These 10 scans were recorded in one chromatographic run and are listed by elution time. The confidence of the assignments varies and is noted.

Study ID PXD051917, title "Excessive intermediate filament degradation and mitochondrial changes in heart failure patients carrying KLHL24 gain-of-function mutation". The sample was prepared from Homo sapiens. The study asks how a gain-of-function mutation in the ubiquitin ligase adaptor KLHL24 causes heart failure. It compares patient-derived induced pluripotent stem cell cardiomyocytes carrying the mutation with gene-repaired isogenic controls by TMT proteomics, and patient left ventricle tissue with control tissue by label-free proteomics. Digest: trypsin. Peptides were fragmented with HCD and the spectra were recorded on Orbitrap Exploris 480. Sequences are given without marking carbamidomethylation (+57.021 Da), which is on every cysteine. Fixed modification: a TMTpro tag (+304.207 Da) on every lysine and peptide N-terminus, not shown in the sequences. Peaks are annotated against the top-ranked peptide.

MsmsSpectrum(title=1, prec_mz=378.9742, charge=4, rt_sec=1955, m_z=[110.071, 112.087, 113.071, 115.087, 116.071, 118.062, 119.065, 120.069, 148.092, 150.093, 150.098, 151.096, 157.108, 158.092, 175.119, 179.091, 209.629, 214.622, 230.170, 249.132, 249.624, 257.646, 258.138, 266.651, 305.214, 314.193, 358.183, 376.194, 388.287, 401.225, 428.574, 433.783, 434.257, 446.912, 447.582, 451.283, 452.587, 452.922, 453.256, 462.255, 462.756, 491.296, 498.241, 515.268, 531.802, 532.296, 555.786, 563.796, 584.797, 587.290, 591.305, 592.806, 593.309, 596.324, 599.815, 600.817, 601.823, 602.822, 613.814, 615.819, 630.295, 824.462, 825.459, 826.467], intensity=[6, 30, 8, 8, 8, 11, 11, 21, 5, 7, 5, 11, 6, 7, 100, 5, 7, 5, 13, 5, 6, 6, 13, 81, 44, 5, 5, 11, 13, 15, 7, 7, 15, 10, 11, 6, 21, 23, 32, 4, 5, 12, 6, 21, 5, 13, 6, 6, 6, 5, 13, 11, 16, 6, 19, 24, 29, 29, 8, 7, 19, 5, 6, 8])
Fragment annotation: 175.119 y1 +R; 209.629 y3^2 +SR; 532.296 y4 +N; 266.651 y4^2; 434.257 b1 +E; 433.783 b2^2 +K; 491.296 b3^2 +D; 157.108 y1-H2O; 158.092 y1-NH3; 314.193 y2-NH3; 401.225 y3-NH3; 515.268 y4-NH3; 257.646 y4-H2O^2; 258.138 y4-NH3^2; 630.295 y5-NH3; 531.802 y6-NH3^2; 358.183 int(NSR); 112.087 immonium R-NH3; 305.214 cleaved tag
Sequences that fit:
1) EKDNSRR | very high
Mods: only the fixed ones
Formula: C50[13C]14H111N17[15N]4O20
Theoretical neutral mass: 1511.8665 Da
Precursor mass error: +0.8 ppm

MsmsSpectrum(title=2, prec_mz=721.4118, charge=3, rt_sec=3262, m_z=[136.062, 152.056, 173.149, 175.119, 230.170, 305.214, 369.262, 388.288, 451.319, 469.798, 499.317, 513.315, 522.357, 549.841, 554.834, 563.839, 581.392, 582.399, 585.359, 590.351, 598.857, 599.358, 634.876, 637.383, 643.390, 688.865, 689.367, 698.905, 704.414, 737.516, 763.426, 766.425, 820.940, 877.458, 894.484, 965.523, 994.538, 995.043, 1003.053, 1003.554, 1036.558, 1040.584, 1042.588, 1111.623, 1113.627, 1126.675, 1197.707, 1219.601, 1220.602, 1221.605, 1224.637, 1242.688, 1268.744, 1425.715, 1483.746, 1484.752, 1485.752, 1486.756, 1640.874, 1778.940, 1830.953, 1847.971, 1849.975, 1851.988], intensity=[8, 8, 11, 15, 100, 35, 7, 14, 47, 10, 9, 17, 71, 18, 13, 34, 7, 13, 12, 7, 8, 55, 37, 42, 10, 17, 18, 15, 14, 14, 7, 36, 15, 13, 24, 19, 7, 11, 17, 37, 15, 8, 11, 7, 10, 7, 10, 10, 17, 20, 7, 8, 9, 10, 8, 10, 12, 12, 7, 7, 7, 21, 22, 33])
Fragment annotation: 451.319 y1 +K; 522.357 y2 +A; 637.383 y3 +D; 766.425 y4 +E; 894.484 y5 +Q; 965.523 y6 +A; 1036.558 y7 +A; 1224.637 y9 +ST; 1425.715 y11 +SN; 737.516 b1 +K; 369.262 b1^2; 469.798 b3^2 +SN; 513.315 b4^2 +S; 1126.675 b5 +T; 563.839 b5^2; 1197.707 b6 +A; 599.358 b6^2; 1268.744 b7 +A; 634.876 b7^2; 698.905 b8^2 +Q; 763.426 b9^2 +E; 1640.874 b10 +D; 820.940 b10^2; 877.458 y5-NH3; 554.834 b5-H2O^2; 590.351 b6-H2O^2; 305.214 cleaved tag
Sequences that fit:
1) KSNSTAAQEDAK | very high
Mods: only the fixed ones
Formula: C73[13C]21H159N19[15N]6O31
Theoretical neutral mass: 2161.2160 Da
Precursor mass error: -1.1 ppm

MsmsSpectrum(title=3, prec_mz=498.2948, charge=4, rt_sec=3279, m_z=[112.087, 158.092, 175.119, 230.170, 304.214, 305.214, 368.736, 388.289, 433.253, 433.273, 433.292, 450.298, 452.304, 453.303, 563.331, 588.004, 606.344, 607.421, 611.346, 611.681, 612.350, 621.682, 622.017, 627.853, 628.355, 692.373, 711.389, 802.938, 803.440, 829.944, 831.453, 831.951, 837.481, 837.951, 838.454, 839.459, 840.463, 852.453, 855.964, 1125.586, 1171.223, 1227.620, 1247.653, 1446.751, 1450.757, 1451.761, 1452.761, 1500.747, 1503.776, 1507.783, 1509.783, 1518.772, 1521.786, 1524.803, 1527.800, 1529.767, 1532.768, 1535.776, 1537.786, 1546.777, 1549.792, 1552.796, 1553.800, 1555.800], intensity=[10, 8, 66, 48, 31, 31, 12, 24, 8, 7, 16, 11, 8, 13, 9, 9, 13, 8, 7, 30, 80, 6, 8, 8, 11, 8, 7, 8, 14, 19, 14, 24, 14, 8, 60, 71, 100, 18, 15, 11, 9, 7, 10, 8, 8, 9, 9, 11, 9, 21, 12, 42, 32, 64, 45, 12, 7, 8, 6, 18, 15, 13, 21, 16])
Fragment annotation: 175.119 y1 +R; 607.421 y2 +K; 304.214 y2^2; 368.736 y3^2 +E; 433.253 y4^2 +E; 1125.586 y6 +ME; 433.273 b1 +Q; 433.292 b2^2 +K; 563.331 b4^2 +ME; 627.853 b5^2 +E; 692.373 b6^2 +E; 158.092 y1-NH3; 112.087 immonium R-NH3; 305.214 cleaved tag; 628.355 b5^2 isotope
Sequences that fit:
1) QKMEEEKR | high
Mods: only the fixed ones
Formula: C67[13C]21H151N17[15N]6O25S
Theoretical neutral mass: 1989.1499 Da
Precursor mass error: +0.1 ppm

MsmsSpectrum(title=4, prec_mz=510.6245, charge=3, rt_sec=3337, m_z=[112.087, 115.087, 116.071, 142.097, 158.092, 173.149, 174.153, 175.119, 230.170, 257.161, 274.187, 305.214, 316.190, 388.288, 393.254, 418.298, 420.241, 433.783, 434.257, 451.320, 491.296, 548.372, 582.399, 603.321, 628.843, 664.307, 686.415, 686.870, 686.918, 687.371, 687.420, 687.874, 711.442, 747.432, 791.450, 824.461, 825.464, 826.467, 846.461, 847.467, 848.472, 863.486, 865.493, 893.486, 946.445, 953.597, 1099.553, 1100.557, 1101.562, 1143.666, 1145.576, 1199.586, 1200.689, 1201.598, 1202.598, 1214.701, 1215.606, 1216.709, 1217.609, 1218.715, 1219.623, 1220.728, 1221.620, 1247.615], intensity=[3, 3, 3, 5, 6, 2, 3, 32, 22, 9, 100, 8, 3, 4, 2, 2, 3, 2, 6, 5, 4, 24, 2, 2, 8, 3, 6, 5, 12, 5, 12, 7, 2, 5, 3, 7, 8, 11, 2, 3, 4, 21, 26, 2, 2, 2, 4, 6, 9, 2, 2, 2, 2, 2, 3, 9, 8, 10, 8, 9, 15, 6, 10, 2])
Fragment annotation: 175.119 y1 +R; 274.187 y2 +V; 664.307 y6; 433.783 b2^2 +KE; 628.843 b6^2; 158.092 y1-NH3; 257.161 y2-NH3; 112.087 immonium R-NH3; 305.214 cleaved tag
Sequences that fit:
1) KEMSGDVR | high
Mods: only the fixed ones
Formula: C52[13C]14H114N14[15N]4O20S
Theoretical neutral mass: 1528.8529 Da
Precursor mass error: -0.8 ppm

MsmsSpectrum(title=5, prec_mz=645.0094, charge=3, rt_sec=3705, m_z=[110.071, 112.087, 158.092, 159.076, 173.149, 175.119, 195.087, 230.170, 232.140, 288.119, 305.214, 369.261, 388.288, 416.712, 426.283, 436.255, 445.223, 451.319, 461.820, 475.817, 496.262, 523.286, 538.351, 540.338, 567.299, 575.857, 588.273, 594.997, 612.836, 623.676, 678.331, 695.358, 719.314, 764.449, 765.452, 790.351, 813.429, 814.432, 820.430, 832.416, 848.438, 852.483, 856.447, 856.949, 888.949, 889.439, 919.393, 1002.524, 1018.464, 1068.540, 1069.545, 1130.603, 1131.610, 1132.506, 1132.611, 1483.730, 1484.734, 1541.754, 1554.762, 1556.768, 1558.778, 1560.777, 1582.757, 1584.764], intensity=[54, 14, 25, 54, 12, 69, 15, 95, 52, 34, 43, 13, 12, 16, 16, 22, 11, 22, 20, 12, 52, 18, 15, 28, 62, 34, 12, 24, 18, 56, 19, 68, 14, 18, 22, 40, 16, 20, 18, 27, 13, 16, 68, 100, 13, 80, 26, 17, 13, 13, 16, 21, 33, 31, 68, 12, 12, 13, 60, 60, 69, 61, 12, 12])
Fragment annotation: 175.119 y1 +R; 232.140 y2 +G; 369.261 b1^2 +K; 426.283 b2^2 +N; 475.817 b3^2 +V; 540.338 b4^2 +E; 575.857 b5^2 +A; 158.092 y1-NH3; 719.314 y7-CH4SO; 790.351 y8-CH4SO; 919.393 y9-CH4SO; 1018.464 y10-CH4SO; 1132.506 y11-CH4SO; 623.676 parent-CH4SO^3; 112.087 immonium R-NH3; 305.214 cleaved tag
Sequences that fit:
1) KNVEAM[Oxidation]SGMEGR | moderate
2) KNVEAMSGM[Oxidation]EGR | very low

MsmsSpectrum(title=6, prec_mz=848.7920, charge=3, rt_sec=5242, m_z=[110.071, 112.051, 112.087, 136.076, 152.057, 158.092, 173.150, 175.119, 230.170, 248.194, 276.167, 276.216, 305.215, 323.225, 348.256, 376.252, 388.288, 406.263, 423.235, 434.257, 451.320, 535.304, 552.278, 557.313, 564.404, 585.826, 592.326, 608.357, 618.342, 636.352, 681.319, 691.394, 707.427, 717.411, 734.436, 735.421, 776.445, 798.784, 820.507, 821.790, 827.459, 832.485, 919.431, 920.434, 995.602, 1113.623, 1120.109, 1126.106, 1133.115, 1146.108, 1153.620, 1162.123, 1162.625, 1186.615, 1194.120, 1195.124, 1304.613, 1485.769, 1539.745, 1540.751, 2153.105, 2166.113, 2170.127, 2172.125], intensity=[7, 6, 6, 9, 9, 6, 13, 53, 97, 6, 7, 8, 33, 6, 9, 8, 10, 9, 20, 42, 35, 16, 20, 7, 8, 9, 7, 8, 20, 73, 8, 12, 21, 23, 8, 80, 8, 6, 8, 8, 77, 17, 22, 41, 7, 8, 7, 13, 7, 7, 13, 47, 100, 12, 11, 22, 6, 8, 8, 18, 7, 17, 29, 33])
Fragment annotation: 175.119 y1 +R; 276.167 y2 +T; 423.235 y3 +F; 552.278 y4 +E; 681.319 y5 +E; 1113.623 y6 +K; 557.313 y6^2; 434.257 b1 +E; 995.602 b3 +KE; 158.092 y1-NH3; 1485.769 y10-CH4SO; 1126.106 b11-H2O^2; 406.263 a1; 827.459 parent-CH4SO^3; 112.087 immonium R-NH3; 305.215 cleaved tag
Sequences that fit:
1) EKEM[Oxidation]ASMKEEFTR | low
2) EKEMASM[Oxidation]KEEFTR | very low

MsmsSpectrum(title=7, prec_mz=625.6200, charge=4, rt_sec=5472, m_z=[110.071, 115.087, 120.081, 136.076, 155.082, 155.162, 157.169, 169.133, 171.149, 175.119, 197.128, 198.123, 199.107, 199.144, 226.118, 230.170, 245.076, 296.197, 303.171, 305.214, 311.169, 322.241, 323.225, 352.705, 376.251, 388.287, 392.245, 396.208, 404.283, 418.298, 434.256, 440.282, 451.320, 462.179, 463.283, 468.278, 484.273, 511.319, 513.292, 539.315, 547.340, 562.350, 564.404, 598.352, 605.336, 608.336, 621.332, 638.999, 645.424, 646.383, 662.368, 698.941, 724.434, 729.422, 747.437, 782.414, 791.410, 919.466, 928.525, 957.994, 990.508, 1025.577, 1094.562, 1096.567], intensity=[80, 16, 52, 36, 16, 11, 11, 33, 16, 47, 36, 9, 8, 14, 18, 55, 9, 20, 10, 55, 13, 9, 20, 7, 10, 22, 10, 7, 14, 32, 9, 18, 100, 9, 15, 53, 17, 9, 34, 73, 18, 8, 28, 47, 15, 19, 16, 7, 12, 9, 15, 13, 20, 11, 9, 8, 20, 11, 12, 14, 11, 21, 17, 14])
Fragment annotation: 451.320 y1 +K; 698.941 y7^2; 418.298 b1 +I; 547.340 b2 +E; 662.368 b3 +D; 791.410 b4 +E; 919.466 b5 +Q; 990.508 b6 +A; 305.214 cleaved tag
Sequences that fit:
1) IEDEQALGSQLQKK | very high
Mods: only the fixed ones
Formula: C91[13C]21H190N22[15N]6O34
Theoretical neutral mass: 2498.4526 Da
Precursor mass error: -0.7 ppm

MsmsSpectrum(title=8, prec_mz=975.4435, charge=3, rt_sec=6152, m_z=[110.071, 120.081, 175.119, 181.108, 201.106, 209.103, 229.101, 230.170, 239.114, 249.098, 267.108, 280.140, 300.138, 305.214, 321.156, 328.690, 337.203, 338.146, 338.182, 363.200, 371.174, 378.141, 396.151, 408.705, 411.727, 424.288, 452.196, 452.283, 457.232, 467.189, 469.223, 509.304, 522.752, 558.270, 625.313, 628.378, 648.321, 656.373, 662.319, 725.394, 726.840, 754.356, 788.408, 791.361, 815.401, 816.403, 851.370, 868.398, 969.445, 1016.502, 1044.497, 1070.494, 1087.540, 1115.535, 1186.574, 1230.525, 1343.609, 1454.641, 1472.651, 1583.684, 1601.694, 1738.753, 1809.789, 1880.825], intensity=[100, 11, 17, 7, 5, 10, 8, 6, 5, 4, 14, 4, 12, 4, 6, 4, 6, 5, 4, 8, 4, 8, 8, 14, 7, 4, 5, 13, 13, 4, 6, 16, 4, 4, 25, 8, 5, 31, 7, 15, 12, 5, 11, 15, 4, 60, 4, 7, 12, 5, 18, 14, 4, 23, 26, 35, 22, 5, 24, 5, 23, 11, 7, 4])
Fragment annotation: 175.119 y1 +R; 338.182 y2 +Y; 469.223 y3 +M; 625.313 y5 +GV; 754.356 y6 +E; 868.398 y7 +N; 969.445 y8 +T; 1070.494 y9 +T; 1230.525 y10 +C; 1343.609 y11 +I; 1472.651 y12 +E; 1601.694 y13 +E; 1738.753 y14 +H; 1809.789 y15 +A; 1880.825 y16 +A; 452.283 b1 +F; 509.304 b2 +G; 656.373 b3 +F; 816.403 b4 +C; 1044.497 b6 +PM; 1115.535 b7 +A; 1186.574 b8 +A; 662.319 b9^2 +H; 726.840 b10^2 +E; 791.361 b11^2 +E; 321.156 y2-NH3; 452.196 y3-NH3; 851.370 y7-NH3; 1454.641 y12-H2O; 1583.684 y13-H2O; 424.288 a1; 628.378 a3; 788.408 a4; 1016.502 a6; 1087.540 a7; 181.108 int(AH-CO); 201.106 int(PM-CO); 209.103 int(AH); 229.101 int(PM); 239.114 int(HE-CO); 249.098 int(HE-H2O); 267.108 int(HE); 280.140 int(AAH); 300.138 int(PMA); 338.146 int(AHE); 371.174 int(PMAA); 378.141 int(HEE-H2O); 396.151 int(HEE); 467.189 int(AHEE); 110.071 immonium H; 120.081 immonium F; 305.214 cleaved tag
Sequences that fit:
1) FGFCPMAAHEEICTTNEGVMYR | very high
Mods: only the fixed ones
Formula: C120[13C]7H191N31[15N]2O38S4
Theoretical neutral mass: 2923.3086 Da
Precursor mass error: +0.0 ppm

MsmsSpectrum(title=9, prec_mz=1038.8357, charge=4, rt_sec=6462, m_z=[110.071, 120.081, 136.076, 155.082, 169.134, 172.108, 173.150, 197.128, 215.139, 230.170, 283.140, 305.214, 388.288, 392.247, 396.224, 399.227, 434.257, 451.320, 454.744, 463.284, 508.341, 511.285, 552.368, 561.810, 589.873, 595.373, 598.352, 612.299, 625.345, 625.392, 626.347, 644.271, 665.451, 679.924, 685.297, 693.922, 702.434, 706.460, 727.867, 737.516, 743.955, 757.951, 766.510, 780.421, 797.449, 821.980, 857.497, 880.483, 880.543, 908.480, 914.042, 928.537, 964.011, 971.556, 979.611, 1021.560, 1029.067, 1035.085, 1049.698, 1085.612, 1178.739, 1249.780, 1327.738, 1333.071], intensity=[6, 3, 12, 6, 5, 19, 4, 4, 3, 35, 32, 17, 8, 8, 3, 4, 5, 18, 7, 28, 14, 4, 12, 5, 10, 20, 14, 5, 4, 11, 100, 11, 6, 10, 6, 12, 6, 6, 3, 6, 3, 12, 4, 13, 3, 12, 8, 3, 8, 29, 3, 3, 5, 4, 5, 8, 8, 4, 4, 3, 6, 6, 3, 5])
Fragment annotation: 451.320 y1 +K; 737.516 b1 +K; 1049.698 b4 +ALQ; 1178.739 b5 +E; 589.873 b5^2; 1249.780 b6 +A; 625.392 b6^2; 693.922 b7^2 +H; 757.951 b8^2 +Q; 821.980 b9^2 +Q; 857.497 b10^2 +A; 914.042 b11^2 +L; 971.556 b12^2 +D; 1029.067 b13^2 +D; 1085.612 b14^2 +L; 110.071 immonium H; 305.214 cleaved tag
Sequences that fit:
1) KALQEAHQQALDDLQAEEDKVNSLNK | very high
Mods: only the fixed ones
Formula: C155[13C]28H303N41[15N]8O58
Theoretical neutral mass: 4151.2969 Da
Precursor mass error: +4.0 ppm

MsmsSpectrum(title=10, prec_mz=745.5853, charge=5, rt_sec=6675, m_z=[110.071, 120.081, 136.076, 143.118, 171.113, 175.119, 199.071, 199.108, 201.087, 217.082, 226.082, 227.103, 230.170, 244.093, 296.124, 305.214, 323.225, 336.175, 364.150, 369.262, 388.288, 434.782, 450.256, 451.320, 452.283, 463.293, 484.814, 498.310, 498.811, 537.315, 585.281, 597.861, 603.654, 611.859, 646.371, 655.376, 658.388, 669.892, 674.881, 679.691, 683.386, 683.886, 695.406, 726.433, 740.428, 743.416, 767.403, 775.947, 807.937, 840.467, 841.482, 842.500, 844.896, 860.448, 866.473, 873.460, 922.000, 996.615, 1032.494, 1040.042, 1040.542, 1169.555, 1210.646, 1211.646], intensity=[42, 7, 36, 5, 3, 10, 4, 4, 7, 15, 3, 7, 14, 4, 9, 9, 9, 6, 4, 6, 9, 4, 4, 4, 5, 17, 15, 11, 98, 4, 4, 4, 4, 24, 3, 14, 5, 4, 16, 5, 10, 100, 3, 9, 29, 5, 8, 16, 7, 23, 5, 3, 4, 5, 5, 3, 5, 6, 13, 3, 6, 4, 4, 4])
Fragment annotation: 369.262 b1^2 +K; 434.782 b2^2 +M; 463.293 b3^2 +G; 996.615 b4 +A; 498.811 b4^2; 611.859 b6^2 +PE; 655.376 b7^2 +S; 683.886 b8^2 +G; 740.428 b9^2 +L; 775.947 b10^2 +A; 840.467 b11^2 +E; 922.000 b12^2 +Y; 217.082 y2-H2O; 646.371 b7-H2O^2; 674.881 b8-H2O^2; 143.118 int(GL-CO); 171.113 int(GL); 199.108 int(PE-CO); 201.087 int(AE); 226.082 int(NE-H2O); 227.103 int(PE); 244.093 int(NE); 364.150 int(AEY); 695.406 int(FDK); 110.071 immonium H; 120.081 immonium F; 136.076 immonium Y; 305.214 cleaved tag
Sequences that fit:
1) KMGAPESGLAEYLFDKHTLGDSDNES | high
Mods: only the fixed ones
Formula: C144[13C]21H258N34[15N]6O54S
Theoretical neutral mass: 3722.8919 Da
Precursor mass error: -0.5 ppm